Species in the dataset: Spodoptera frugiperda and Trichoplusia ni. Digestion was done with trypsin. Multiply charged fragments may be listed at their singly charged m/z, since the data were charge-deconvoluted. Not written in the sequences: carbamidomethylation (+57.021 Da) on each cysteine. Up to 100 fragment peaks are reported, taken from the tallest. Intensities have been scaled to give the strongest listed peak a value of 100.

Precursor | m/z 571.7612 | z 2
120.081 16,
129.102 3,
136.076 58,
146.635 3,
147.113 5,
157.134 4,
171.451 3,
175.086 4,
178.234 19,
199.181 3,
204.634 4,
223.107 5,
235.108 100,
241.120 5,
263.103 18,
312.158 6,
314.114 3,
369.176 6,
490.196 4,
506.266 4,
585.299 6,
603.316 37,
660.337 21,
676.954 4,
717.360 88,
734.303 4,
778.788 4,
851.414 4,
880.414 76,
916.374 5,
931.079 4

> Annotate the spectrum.
235.108 a2 | 717.360 y7 | 880.414 y8 | 136.076 imm(Y) | 603.316 y5 | 660.337 y6 | 263.103 b2 | 120.081 imm(F) | 585.299 y5-H2O | 147.113 y1 | 506.266 y4 | 129.102 y1-H2O

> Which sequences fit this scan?
DFYGGPPFDK
Chance of being right: 99%
Other contenders: none

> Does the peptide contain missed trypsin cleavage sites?
The peptide contains none.

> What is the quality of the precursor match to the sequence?
By calculation the m/z is 571.7613, which means an error of -0.2 ppm.

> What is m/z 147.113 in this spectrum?
That peak, m/z 147.113, is y1: the last residue (K), charge 1+.

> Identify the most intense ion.
At m/z 235.108: a2, corresponding to the first 2 residues (DF), charge 1+, minus CO.